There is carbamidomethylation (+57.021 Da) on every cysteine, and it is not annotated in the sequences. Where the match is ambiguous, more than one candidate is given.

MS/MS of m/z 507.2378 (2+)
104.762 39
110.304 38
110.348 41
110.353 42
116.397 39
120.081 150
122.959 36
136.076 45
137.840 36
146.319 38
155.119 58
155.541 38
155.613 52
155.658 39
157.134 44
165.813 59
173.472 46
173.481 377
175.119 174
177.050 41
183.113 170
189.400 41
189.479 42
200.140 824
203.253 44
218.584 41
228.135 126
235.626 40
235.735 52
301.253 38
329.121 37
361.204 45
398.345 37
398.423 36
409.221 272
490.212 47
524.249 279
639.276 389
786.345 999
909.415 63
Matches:
1. NLFDDYAR [confident]
Modified residues: none; Elemental formula: C45H64N12O15; Theoretical neutral mass: 1012.4614 Da; Precursor error: -0.4 ppm; Explained intensity: 64%; Bond coverage: 5 of 7; Species: Nitratidesulfovibrio vulgaris; Neutral mass: 1012.461 Da; Residues the ladder does not order: N1-L2, Y6-A7
Interpreted peaks: {"175.119": "y1", "409.221": "y3", "524.249": "y4", "639.276": "y5", "786.345": "y6", "228.135": "b2", "200.140": "a2", "120.081": "immonium F", "136.076": "immonium Y"}

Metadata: Biological source: Nitratidesulfovibrio vulgaris str. Hildenborough. Cell pellets freeze-thaw lysed, deoxycholate, DTT/IAA, in-solution trypsin digestion, BSA spike, C18 ziptip desalting; nanoLC C18 120-min gradient, Orbitrap Fusion positive mode, CID MS2 in ion trap, label-free. Conditions of this sample: strain: Hildenborough DSM 644; material: whole cell pellet; treatment: no sulfamethoxazole; dose: 0 µM; medium: hydrogen, acetate, sulfate; time: day 31, late stationary phase; extract: tryptic digest of crude extract. Enzymatic digestion was performed using trypsin. Spectra from Orbitrap Fusion, fragmentation method HCD.